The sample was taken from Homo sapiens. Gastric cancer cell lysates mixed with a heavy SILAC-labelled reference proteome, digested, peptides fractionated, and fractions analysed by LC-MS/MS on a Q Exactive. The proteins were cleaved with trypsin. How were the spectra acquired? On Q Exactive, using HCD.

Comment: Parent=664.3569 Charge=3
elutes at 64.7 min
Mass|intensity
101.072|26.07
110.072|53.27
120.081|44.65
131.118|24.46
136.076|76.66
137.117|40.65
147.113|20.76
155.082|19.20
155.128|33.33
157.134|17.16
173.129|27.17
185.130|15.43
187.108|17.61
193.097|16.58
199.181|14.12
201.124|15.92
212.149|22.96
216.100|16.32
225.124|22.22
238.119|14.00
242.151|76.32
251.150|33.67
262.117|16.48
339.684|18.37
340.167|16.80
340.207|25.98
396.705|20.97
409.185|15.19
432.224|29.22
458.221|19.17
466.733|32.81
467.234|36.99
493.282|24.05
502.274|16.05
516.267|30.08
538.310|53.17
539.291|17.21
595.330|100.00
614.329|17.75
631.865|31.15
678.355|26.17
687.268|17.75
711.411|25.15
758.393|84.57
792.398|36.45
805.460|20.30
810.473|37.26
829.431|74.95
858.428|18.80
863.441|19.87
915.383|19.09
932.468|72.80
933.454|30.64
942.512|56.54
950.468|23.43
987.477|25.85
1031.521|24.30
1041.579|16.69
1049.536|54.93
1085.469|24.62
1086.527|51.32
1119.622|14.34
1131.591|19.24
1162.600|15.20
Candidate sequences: {"HLLEGQNASVLAYGPTGAGK[Label:13C(6)15N(2)]": "99%"}
Calculated monoisotopic mass: 1990.0363 Da | Error: +6.3 ppm | Bond coverage: 14 of 19 | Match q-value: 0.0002 | Taxon: Homo sapiens | Observed mass: 1990.049 Da
Peak assignments: 155.128 is y1, 212.149 is y2, 340.207 is y4, 538.310 is y6, 595.330 is y7, 758.393 is y8, 829.431 is y9, 942.512 is y10, 1041.579 is y11, 251.150 is b2, 493.282 is b4, 678.355 is b6, 339.684 is b6²⁺, 792.398 is b7, 396.705 is b7²⁺, 863.441 is b8, 432.224 is b8²⁺, 950.468 is b9, 1049.536 is b10, 137.117 is y1-H2O, 932.468 is b9-H2O, 933.454 is b9-NH3, 466.733 is b9-H2O²⁺, 467.234 is b9-NH3²⁺, 1031.521 is b10-H2O, 516.267 is b10-H2O²⁺, 155.082 is internal GP, 157.134 is internal LA-CO, 185.130 is internal LA, 187.108 is internal SV, 101.072 is imm(Q), 110.072 is imm(H), 136.076 is imm(Y)